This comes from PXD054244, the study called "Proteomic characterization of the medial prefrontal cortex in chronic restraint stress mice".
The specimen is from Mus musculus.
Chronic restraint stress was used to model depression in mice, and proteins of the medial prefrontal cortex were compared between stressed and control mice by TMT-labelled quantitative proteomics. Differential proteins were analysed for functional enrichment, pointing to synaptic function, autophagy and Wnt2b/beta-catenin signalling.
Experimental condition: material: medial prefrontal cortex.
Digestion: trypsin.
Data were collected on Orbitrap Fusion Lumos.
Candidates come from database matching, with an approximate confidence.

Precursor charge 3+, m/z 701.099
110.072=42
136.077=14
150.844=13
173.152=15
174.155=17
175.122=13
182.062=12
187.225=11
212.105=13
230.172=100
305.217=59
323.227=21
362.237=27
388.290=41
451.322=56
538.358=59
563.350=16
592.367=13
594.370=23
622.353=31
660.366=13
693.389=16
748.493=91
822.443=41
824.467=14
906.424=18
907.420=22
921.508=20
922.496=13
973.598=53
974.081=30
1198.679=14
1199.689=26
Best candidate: (tmtpro)-GPYAEVK(tmtpro)PLSK(tmtpro), fairly confident
PTMs: a TMTpro tag on the N-terminus, a TMTpro tag on K7 and a TMTpro tag on K11 | Formula: C79[13C]21H164N16[15N]6O25 | Calculated monoisotopic mass: 2100.2765 Da | Bonds covered: 8 of 10 | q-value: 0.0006 | Protein: Neuron navigator 1 (Nav1, Q8CH77) | Protein's organism: Mus musculus | Measured neutral mass: 2100.275 Da | Order not fixed by the main ion series: P2-Y3, P8-L9
Fragment annotation:
110.072=42 "?"
136.077=14 "imm(Y)"
150.844=13 "?"
173.152=15 "?"
174.155=17 "?"
175.122=13 "?"
182.062=12 "?"
187.225=11 "?"
212.105=13 "?"
230.172=100 "?"
305.217=59 "intact tag"
323.227=21 "?"
362.237=27 "b1"
388.290=41 "?"
451.322=56 "y1"
538.358=59 "y2"
563.350=16 "?"
592.367=13 "?"
594.370=23 "a3"
622.353=31 "b3"
660.366=13 "?"
693.389=16 "b4"
748.493=91 "y4"
822.443=41 "b5"
824.467=14 "?"
906.424=18 "?"
907.420=22 "?"
921.508=20 "b6"
922.496=13 "?"
973.598=53 "?"
974.081=30 "?"
1198.679=14 "?"
1199.689=26 "?"